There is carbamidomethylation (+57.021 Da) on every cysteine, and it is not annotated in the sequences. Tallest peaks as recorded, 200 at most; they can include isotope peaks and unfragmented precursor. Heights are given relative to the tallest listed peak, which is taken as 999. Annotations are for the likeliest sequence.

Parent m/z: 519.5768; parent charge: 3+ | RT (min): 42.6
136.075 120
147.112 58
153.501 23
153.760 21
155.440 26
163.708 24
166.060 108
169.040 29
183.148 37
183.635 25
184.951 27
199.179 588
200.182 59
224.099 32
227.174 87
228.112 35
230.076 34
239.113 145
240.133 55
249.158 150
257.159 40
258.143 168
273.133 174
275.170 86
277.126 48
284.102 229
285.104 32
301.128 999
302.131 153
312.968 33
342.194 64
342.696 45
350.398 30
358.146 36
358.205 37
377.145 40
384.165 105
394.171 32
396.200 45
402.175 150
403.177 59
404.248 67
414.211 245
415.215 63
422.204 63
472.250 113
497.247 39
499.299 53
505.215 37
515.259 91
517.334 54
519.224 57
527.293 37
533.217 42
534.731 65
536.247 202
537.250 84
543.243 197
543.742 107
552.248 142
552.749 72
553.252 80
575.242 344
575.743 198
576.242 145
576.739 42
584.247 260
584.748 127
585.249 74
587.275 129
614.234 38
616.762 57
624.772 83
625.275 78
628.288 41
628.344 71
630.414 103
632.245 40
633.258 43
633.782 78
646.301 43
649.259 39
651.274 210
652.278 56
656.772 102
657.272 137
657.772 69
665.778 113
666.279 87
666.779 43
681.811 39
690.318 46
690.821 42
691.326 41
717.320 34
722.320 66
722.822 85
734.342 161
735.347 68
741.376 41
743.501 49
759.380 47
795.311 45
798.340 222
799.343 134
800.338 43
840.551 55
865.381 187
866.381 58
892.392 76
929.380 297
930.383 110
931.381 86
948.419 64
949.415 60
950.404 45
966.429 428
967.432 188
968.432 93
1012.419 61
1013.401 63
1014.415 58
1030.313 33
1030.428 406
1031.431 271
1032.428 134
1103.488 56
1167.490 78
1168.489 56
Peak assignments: 147.112 y1 +K, 275.170 y2 +Q, 422.204 y3 +M(+15.99), 536.247 y4 +N, 651.274 y5 +D, 798.340 y6 +F, 929.380 y7 +M, 1030.428 y8 +T, 1167.490 y9 +H, 584.247 y9^2+, 665.778 y10^2+ +Y, 722.320 y11^2+ +I, 227.174 b2 +II, 527.293 b4 +YH, 628.344 b5 +T, 759.380 b6 +M, 257.159 y2-H2O, 258.143 y2-NH3, 358.205 y3-CH4SO, 472.250 y4-CH4SO, 587.275 y5-CH4SO, 633.258 y5-H2O, 734.342 y6-CH4SO, 865.381 y7-CH4SO, 966.429 y8-CH4SO, 1012.419 y8-H2O, 1013.401 y8-NH3, 1103.488 y9-CH4SO, 552.248 y9-CH4SO^2+, 575.242 y9-H2O^2+, 633.782 y10-CH4SO^2+, 656.772 y10-H2O^2+, 690.318 y11-CH4SO^2+, 741.376 b6-H2O, 199.179 a2, 499.299 a4, 377.145 internal-FDN, 384.165 internal-YHT-H2O, 402.175 internal-YHT, 414.211 internal-IYH, 515.259 internal-IYHT, 533.217 internal-YHTM, 136.075 Y immonium, 200.182 a2 iso1, 403.177 internal-YHT iso1, 415.215 internal-IYH iso1, 537.250 y4 iso1, 552.749 y9-CH4SO^2+ iso1, 553.252 y9-CH4SO^2+ iso2, 575.743 y9-H2O^2+ iso1, 576.242 y9-H2O^2+ iso2, 576.739 y9-H2O^2+ iso3, 584.748 y9^2+ iso1, 585.249 y9^2+ iso2, 652.278 y5 iso1, 657.272 y10-H2O^2+ iso1, 657.772 y10-H2O^2+ iso2, 666.279 y10^2+ iso1, 666.779 y10^2+ iso2, 690.821 y11-CH4SO^2+ iso1, 691.326 y11-CH4SO^2+ iso2, 722.822 y11^2+ iso1, 735.347 y6-CH4SO iso1, 799.343 y6 iso1, 866.381 y7-CH4SO iso1, 930.383 y7 iso1, 931.381 y7 iso2, 967.432 y8-CH4SO iso1, 968.432 y8-CH4SO iso2, 1031.431 y8 iso1, 1032.428 y8 iso2, 1168.489 y9 iso1
Assignment: IIYHTMFDNM(+15.99)QK
Conf.: secure
Modifications: oxidation on M10
Molecular formula: C69H105N17O20S2
Calculated monoisotopic mass: 1555.7163 Da
Share of listed intensity explained: 66%
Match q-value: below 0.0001
Observed mass: 1555.709 Da
Order not shown by the fragments: none

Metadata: Proteolytic enzyme: trypsin. The measurements used Orbitrap Fusion Lumos as the mass spectrometer and HCD for fragmentation.